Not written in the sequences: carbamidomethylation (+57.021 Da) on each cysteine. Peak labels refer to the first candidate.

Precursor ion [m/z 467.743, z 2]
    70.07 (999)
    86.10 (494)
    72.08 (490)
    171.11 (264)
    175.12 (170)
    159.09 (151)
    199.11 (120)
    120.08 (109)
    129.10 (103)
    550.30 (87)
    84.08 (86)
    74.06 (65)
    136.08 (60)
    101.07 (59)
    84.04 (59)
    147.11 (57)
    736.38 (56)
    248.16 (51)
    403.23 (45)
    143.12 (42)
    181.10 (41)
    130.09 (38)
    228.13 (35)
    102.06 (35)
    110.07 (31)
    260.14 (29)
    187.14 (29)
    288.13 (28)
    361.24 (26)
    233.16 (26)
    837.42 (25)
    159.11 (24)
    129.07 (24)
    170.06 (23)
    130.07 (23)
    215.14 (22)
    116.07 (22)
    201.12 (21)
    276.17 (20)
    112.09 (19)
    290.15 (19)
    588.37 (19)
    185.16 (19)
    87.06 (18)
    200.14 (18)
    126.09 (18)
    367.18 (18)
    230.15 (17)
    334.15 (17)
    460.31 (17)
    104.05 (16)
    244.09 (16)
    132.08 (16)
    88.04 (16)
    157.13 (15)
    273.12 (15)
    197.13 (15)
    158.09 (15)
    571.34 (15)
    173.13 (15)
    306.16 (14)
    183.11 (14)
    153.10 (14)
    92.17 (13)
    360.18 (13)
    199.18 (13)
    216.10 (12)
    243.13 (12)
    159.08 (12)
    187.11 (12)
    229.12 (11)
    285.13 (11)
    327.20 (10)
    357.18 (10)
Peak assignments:
175.12: y1
290.15: y2
403.23: y3
550.30: y4
736.38: y5
837.42: y6
199.11: b2
158.09: y1-NH3
273.12: y2-NH3
360.18: y5-NH3^2+
181.10: b2-H2O
367.18: b3-H2O
171.11: a2
201.12: internal ID-CO
229.12: internal ID
260.14: internal TW-CO
288.13: internal TW
306.16: internal WF-CO
334.15: internal WF
70.07: P immonium
74.06: T immonium
86.10: L/I immonium
88.04: D immonium
112.09: R-NH3 immonium
120.08: F immonium
159.09: W immonium
Peptide call: PTWFIDR, 0.99
Mods: none; Elemental formula: C45H63N11O11; Calculated monoisotopic mass: 933.4709 Da; Matched intensity: 62%; Neutral mass: 933.471 Da; Order taken from the database: none

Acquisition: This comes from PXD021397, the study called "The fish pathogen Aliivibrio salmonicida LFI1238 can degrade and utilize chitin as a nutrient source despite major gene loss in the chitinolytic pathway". Sample source (organism): Aliivibrio salmonicida LFI1238. Sample details: strain: LFI1238; medium: minimal medium with 1% beta-chitin as sole carbon source; time: mid-exponential phase. Proteins were digested with trypsin. Setup: Q Exactive, HCD.